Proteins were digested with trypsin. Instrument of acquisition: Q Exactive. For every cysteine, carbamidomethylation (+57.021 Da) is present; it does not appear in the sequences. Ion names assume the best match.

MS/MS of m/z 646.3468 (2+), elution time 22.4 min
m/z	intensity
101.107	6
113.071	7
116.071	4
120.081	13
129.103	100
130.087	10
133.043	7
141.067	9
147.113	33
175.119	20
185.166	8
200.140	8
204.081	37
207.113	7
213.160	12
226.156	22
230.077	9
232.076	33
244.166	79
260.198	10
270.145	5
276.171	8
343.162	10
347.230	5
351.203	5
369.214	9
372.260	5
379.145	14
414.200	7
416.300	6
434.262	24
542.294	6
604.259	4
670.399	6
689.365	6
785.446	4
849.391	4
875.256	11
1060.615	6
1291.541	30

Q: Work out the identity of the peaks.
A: 147.11: y1; 244.17: y2; 372.26: y3; 785.45: y7; 1060.62: y9; 232.08: b2; 379.15: b3; 849.39: b7; 129.10: y1-H2O; 130.09: y1-NH3; 226.16: y2-H2O; 604.26: b5-H2O; 133.04: a1; 204.08: a2; 200.14: int(AK); 230.08: int(DN); 276.17: int(FK); 343.16: int(DNL); 414.20: int(DNLA); 101.11: K immonium; 120.08: F immonium

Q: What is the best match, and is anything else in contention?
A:
  CAFKDNLAKPK	0.99

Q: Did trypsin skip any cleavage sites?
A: Missed cleavages: 1; C-terminal to K4.

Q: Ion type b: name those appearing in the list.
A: b2, b3 and b7.

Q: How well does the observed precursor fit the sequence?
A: A theoretical m/z of 646.3450 puts the error at +2.8 ppm.